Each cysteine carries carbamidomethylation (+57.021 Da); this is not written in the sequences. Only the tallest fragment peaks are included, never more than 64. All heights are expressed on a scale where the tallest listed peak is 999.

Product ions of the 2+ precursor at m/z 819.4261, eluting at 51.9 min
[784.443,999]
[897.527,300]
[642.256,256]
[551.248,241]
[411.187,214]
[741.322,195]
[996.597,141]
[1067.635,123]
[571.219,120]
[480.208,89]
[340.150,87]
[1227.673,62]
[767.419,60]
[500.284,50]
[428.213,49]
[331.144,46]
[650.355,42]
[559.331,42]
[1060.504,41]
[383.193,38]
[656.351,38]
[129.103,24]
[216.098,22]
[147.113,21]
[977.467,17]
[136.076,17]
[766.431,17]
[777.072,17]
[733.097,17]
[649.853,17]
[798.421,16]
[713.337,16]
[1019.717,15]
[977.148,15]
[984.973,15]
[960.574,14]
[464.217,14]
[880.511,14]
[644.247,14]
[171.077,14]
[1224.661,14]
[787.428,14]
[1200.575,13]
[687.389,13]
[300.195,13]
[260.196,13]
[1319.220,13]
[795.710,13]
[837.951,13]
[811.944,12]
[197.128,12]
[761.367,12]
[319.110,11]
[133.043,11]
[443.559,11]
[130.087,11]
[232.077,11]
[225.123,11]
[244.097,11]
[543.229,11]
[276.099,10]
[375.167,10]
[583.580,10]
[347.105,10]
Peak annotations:
y1: 147.113
y5: 559.331
y6: 687.389
y7: 784.443
y8: 897.527
y9: 996.597
y10: 1067.635
y11: 1227.673
y12²⁺: 649.853
b2: 225.123
b3: 340.150
b4: 411.187
b5: 571.219
b6: 642.256
b7: 741.322
y1-H2O: 129.103
y1-NH3: 130.087
y7-NH3: 767.419
a2: 197.128
a4: 383.193
int. AC: 232.077
int. CAV: 331.144
immonium C(cam): 133.043
Match: [-17.0265]-QIDACAVIPQGQRAK - firm, 99%
Elemental formula: C69H116N22O22S
Calculated mass: 1636.8355 Da
Precursor error: +1.3 ppm
Intensity explained: 73%
Cleavages seen: 10 of 14
Source protein: Serine protease FAM111A (FAM111A, Q96PZ2)
Taxon: Homo sapiens

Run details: The specimen is from Homo sapiens. Experimental condition: strain: U2OS; treatment: hydroxyurea; time: 2 h; extract: His10-SUMO-2 conjugate purification (denaturing). enzyme=trypsin. The peptide ions were fragmented by HCD.